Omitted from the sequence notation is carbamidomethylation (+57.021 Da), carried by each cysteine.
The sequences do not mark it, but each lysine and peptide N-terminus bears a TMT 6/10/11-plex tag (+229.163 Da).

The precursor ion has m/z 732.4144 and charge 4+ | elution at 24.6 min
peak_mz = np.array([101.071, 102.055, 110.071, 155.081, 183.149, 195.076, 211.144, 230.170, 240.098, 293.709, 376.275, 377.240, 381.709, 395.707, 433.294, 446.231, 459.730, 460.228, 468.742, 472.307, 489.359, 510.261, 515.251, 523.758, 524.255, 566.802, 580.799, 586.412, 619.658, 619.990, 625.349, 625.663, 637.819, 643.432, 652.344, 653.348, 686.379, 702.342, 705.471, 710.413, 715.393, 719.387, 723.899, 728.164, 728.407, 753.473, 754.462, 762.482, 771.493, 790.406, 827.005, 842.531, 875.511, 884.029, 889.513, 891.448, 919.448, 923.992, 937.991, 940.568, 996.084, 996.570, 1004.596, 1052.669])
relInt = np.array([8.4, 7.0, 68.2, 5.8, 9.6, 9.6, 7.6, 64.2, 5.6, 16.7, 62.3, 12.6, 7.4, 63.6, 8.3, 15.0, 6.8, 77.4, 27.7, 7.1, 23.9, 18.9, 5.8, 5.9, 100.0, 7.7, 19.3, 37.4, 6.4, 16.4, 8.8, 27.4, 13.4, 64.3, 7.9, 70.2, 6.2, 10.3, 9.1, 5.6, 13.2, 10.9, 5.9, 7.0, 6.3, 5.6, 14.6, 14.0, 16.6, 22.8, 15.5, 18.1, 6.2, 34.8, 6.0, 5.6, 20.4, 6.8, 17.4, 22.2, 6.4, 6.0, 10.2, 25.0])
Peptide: FFEHEQLNENKPLAQGPLK
Reliability: 99%
PTMs: only the fixed ones; Elemental formula: C126[13C]12H215N30[15N]3O36; Calculated mass: 2925.6321 Da; Precursor mass error: -1.2 ppm; Share of listed intensity explained: 85%; Backbone bonds with an ion: 16 of 18; Organism: Gallus gallus; Order taken from the database: F2-E3, P12-L13
Peak identities: y1 +K at 376.28, y2 +L at 489.36, y3 +P at 586.41, y3^2 at 293.71, y4 +G at 643.43, y5 +Q at 771.49, y6 +A at 842.53, y8 +PL at 1052.67, y9^2 +K at 705.47, y10^2 +N at 762.48, y11^2 +E at 827.01, y12^2 +N at 884.03, y13^2 +L at 940.57, y14^2 +Q at 1004.60, b1 +F at 377.24, b3 +FE at 653.35, b4 +H at 790.41, b4^2 at 395.71, b5 +E at 919.45, b5^2 at 460.23, b6^2 +Q at 524.26, b7^2 +L at 580.80, b8^2 +N at 637.82, b9^2 +E at 702.34, b11^2 +NK at 937.99, b11^3 at 625.66, b14^3 +PLA at 719.39, y5-NH3 at 754.46, y12-NH3^2 at 875.51, y14-NH3^2 at 996.08, b6-H2O^2 at 515.25, a3 at 625.35, a5 at 891.45, parent-NH3^4 at 728.16, int(GP) at 155.08, int(PL-CO) at 183.15, int(PL) at 211.14, int(NK) at 472.31, int(NENK) at 715.39, Q immonium at 101.07, E immonium at 102.06, H immonium at 110.07, tag ion at 230.17

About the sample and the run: The sample under study is from Gallus gallus. The digest was prepared with trypsin. Fragmentation: HCD; instrument: Q Exactive Plus.